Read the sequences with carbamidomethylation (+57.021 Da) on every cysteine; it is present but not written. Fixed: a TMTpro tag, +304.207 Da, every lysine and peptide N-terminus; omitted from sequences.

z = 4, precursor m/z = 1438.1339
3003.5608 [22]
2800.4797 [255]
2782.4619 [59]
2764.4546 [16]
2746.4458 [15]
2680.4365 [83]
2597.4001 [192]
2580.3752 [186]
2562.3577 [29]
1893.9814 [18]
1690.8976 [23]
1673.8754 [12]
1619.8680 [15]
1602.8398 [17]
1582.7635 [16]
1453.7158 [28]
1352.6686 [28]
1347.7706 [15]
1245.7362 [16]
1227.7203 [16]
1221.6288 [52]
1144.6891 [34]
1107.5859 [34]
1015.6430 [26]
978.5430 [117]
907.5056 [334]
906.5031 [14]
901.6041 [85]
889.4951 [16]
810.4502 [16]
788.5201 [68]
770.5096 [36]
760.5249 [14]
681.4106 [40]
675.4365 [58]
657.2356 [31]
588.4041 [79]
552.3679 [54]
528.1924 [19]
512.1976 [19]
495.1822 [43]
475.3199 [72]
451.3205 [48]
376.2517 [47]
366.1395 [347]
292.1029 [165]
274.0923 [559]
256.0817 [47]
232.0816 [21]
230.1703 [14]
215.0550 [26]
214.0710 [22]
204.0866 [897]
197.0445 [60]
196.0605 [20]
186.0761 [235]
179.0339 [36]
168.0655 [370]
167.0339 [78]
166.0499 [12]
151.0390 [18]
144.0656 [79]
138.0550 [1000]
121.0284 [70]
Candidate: AVISLLNETMNEAPEETK, glycosylated (about 3152 Da of glycan, composition uncertain) (0.90)
Identified fragments:
| m/z | ion |
|---|---|
| 138.0550 | HexNAc fragment |
| 144.0656 | HexNAc fragment |
| 168.0655 | HexNAc-2H2O |
| 186.0761 | HexNAc-H2O |
| 204.0866 | HexNAc |
| 274.0923 | NeuAc-H2O |
| 292.1029 | NeuAc |
| 366.1395 | HexHexNAc |
| 376.2517 | b1 |
| 451.3205 | y1 |
| 475.3199 | b2 |
| 528.1924 | Hex2HexNAc |
| 552.3679 | y2 |
| 588.4041 | b3 |
| 657.2356 | HexHexNAcNeuAc |
| 675.4365 | b4 |
| 681.4106 | y3 |
| 760.5249 | a5 |
| 770.5096 | b5-H2O |
| 788.5201 | b5 |
| 810.4502 | y4 |
| 889.4951 | y5-H2O |
| 901.6041 | b6 |
| 907.5056 | y5 |
| 978.5430 | y6 |
| 1015.6430 | b7 |
| 1107.5859 | y7 |
| 1144.6891 | b8 |
| 1221.6288 | y8 |
| 1227.7203 | b9-H2O |
| 1245.7362 | b9 |
| 1352.6686 | y9 |
| 1453.7158 | y10 |
| 1582.7635 | y11 |
| 1602.8398 | b12-NH3 |
| 1619.8680 | b12 |
| 1673.8754 | b13-NH3 |
| 1690.8976 | b13 |
| 2597.4001 | Y0 |
| 2800.4797 | Y1 |
| 3003.5608 | Y2 |

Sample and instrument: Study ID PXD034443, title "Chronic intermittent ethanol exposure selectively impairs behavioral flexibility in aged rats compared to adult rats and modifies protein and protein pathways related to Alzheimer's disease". Sample origin: Rattus norvegicus. Conditions of this sample: material: hippocampus; time: young adult (8 weeks old at start); tmt mix: ethanol gavage and water gavage rats; fraction: 18. Enzymatic digestion was performed using trypsin. Spectrometer: Q Exactive HF.